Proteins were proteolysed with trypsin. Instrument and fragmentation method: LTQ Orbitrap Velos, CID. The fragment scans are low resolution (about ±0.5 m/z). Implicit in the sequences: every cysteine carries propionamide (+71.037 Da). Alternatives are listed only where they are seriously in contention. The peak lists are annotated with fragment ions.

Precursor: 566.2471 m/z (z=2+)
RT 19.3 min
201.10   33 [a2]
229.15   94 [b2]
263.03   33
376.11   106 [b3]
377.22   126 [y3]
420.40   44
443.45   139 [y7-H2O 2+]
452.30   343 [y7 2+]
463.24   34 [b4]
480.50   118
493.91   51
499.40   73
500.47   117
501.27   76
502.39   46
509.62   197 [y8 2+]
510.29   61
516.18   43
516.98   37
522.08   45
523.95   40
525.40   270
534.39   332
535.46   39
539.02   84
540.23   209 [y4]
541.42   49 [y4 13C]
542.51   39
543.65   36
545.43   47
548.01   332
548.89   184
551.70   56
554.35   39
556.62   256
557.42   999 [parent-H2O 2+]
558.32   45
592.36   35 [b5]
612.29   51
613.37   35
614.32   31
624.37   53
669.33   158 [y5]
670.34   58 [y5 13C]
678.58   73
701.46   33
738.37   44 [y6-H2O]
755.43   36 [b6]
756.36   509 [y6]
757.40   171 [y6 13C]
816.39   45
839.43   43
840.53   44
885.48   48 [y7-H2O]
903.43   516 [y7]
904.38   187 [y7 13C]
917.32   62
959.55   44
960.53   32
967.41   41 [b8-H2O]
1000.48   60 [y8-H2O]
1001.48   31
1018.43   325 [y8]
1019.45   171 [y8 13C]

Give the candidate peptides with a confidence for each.
IDM[Oxidation]SEYTEK (99%)

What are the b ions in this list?
b2, b3, b4, b5 and b6.

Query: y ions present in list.
y3, y4, y5, y6, y7 and y8.

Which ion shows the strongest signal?
m/z: 557.42 | Ion: parent-H2O 2+ | Description: the whole peptide after loss of water